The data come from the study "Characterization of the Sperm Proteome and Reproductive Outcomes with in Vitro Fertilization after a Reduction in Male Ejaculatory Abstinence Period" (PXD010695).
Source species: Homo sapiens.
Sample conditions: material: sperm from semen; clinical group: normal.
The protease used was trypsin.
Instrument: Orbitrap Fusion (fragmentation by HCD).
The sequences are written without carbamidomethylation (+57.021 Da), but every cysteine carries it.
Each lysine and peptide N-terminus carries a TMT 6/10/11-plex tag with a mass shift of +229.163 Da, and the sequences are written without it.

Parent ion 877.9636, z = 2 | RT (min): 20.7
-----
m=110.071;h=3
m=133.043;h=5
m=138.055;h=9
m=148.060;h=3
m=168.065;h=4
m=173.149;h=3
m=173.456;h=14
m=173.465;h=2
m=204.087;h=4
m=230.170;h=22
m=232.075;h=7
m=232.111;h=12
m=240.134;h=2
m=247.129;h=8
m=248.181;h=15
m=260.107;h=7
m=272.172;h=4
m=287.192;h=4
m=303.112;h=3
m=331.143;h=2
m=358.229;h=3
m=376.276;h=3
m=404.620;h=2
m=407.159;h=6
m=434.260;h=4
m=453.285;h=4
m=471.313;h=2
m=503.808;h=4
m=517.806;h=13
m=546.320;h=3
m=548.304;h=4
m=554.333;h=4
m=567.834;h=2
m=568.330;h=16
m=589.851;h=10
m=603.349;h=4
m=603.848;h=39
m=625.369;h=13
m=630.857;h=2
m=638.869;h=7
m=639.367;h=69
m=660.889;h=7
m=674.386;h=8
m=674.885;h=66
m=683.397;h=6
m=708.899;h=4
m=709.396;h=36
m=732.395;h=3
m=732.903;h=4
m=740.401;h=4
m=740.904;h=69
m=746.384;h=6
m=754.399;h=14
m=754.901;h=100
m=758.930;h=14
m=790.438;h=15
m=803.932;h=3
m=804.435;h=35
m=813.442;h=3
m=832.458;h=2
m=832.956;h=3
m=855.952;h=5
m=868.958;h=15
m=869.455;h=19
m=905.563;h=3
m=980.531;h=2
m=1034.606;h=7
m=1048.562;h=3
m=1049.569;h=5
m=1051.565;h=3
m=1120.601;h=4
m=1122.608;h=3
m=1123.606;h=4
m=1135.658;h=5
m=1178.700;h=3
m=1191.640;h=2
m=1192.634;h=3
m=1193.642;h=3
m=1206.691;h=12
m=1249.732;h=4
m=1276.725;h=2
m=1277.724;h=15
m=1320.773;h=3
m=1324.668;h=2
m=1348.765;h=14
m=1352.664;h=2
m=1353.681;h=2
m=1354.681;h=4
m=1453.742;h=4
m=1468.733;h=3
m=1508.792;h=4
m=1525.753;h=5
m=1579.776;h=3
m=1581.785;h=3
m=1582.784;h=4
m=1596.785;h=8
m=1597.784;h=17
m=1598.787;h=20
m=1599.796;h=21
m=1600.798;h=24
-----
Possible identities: {"GFNKETAAACVE": 0.99}
Modified residues: only the fixed ones; Precursor error: +3.0 ppm; Share of listed intensity explained: 52%; Species: Homo sapiens; Observed mass: 1753.913 Da; Peptide ends: one end was not made by the enzyme; Order not fixed by the main ion series: none
Peaks accounted for: b10++ at 754.901, b8++ at 639.367, b9++ at 674.885, b7++ at 603.848, b11++ at 804.435, cleaved tag at 230.170, prec-NH3++ at 869.455, b6++ at 568.330, b8 at 1277.724, prec-H2O++ at 868.958, b9 at 1348.765, internal CV-CO at 232.111, b7 at 1206.691, y2 at 247.129, b5 at 1034.606, internal AC at 232.075, internal CV at 260.107, y3 at 407.159, b10-NH3++ at 746.384, b6 at 1135.658, imm C(cam) at 133.043, b1 at 287.192, a8 at 1249.732, b2 at 434.260, b3 at 548.304, b10 at 1508.792, b4 at 905.563, a7 at 1178.700, internal AAC at 303.112, a9 at 1320.773, y1 at 148.060, y11 at 1468.733, b8-NH3++ at 630.857, internal ACV at 331.143